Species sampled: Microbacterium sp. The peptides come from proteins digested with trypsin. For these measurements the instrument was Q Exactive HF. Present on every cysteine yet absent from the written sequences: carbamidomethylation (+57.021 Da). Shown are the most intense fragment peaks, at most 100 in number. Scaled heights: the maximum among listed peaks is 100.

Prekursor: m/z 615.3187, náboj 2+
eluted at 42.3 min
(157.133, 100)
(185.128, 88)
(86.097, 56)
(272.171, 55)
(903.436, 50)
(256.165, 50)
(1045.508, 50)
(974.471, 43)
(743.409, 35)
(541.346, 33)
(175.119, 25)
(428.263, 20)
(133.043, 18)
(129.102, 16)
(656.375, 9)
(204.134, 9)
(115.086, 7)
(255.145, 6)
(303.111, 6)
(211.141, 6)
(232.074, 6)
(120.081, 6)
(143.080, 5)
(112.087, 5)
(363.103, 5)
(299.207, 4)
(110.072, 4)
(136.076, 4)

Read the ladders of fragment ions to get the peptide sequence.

Charge 2+ and m/z 615.3187 put the neutral mass of the precursor at 1228.623 Da.

The y-ion series, read from the C-terminus, with a start of 19.018 (water plus a proton):
y1 175.119: +156.101 = R
y2 272.171: +97.052 = P
y ion 428.263: +156.092 = tentatively R, or G + V, order unknown
y ion 541.346: +113.083 = L/I
y ion 656.375: +115.029 = D
y ion 743.409: +87.034 = S
y ion 903.436: +160.027 = C(+57.02)
y ion 974.471: +71.035 = A
y ion 1045.508: +71.037 = A
Intact peptide (MH+) less the final y ion: 184.12 = tentatively A + L/I, order unknown

b-ion ladder, read starting at the N-terminus, from a single proton (1.007):
b2 185.128: +184.121 = tentatively A + L/I, order unknown
b3 256.165: +71.037 = A

Reading, N- to C-terminus: <184.121>AACSDL<156.092>PR (unresolved stretches are given as masses). Any L could be I.

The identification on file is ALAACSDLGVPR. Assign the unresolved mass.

Gap 184.121 -> AL (184.121)
Gap 156.092 -> GV (156.090)
Calculated mass 1228.623 Da; observed 1228.623 Da.

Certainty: confident, 99%
Identified fragments:
y1	175.119
y2	272.171
y4	428.263
y5	541.346
y6	656.375
y7	743.409
y8	903.436
y9	974.471
y10	1045.508
b2	185.128
b3	256.165
y2-NH3	255.145
a2	157.133
internal AA-CO	115.086
internal AA	143.080
internal AC	232.074
internal AAC	303.111
L/I immonium	86.097
R-NH3 immonium	112.087
C(cam) immonium	133.043